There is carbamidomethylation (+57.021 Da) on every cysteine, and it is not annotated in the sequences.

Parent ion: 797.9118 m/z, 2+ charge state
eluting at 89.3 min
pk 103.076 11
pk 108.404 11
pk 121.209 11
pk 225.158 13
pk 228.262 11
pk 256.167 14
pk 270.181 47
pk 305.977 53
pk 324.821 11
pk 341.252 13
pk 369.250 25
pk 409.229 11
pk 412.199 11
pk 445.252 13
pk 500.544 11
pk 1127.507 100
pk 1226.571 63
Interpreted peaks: 256.167 -> int(GVV), 270.181 -> b3, 341.252 -> a4, 369.250 -> b4, 445.252 -> y4, 1127.507 -> y10, 1226.571 -> y11
Call: IGVVVGNCFGFVGNR 0.90
Formula: C71H111N21O19S
Calculated mass: 1593.8086 Da
Mass error: +0.3 ppm
Explained intensity: 64%
Bond coverage: 4 of 14
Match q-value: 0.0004
Protein: Peroxisomal bifunctional enzyme (EHHADH, Q08426)
Position in protein: 469-483
Residues the ladder does not order: I1-V3, G6-F11, V12-R15

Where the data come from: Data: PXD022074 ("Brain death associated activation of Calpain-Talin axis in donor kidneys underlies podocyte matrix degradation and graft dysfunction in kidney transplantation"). Source species: Homo sapiens. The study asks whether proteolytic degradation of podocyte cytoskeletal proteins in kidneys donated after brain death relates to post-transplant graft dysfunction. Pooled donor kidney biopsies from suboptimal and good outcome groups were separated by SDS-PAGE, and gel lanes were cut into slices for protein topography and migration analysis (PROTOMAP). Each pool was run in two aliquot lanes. Sample details: run type: fraction series; material: kidney cortex biopsy, pooled; fraction: gel slice 10. Enzymatic digestion was performed using trypsin. Data acquired on Q Exactive HF.